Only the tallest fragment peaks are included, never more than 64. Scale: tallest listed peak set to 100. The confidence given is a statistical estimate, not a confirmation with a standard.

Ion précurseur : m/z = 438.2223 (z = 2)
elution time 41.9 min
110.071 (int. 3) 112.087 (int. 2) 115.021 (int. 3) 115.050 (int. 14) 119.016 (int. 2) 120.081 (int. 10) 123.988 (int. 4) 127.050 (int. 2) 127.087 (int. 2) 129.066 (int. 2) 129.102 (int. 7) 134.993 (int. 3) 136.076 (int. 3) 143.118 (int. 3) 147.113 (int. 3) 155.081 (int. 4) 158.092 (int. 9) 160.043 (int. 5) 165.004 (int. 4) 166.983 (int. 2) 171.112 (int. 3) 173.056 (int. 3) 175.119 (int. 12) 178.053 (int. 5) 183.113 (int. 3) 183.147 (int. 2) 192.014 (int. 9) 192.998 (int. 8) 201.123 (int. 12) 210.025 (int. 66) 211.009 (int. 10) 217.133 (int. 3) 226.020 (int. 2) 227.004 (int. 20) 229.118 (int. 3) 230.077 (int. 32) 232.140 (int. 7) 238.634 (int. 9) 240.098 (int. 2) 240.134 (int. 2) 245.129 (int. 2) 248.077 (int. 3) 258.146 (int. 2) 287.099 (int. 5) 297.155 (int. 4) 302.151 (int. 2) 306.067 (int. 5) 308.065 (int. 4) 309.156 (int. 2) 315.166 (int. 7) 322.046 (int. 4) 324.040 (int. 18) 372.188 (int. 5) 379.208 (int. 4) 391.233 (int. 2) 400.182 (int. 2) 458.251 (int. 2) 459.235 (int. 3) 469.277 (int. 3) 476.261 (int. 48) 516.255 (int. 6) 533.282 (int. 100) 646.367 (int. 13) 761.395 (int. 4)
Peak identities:
175.12: y1
232.14: y2
379.21: y3
476.26: y4
238.63: y4(2+)
533.28: y5
646.37: y6
761.40: y7
115.05: b2
230.08: b3
400.18: b5
158.09: y1-17
458.25: y4-18
459.24: y4-17
516.26: y5-17
372.19: a5
127.09: internal GP-28
143.12: internal LG-28
155.08: internal GP
171.11: internal LG
173.06: internal GD
201.12: internal DL-28
217.13: internal PF-28
229.12: internal DL
245.13: internal PF
302.15: internal GPF
112.09: Imm-R-17
120.08: Imm-F
Plausible peptides:
- GGDLGPFGR (99%)
Mods: none | Theoretical neutral mass: 874.4297 Da | Mass error: +0.4 ppm | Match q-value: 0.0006 | Residues the ladder does not order: none

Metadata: The proteins had been digested by trypsin. Data were collected with HCD fragmentation on Orbitrap Exploris 480.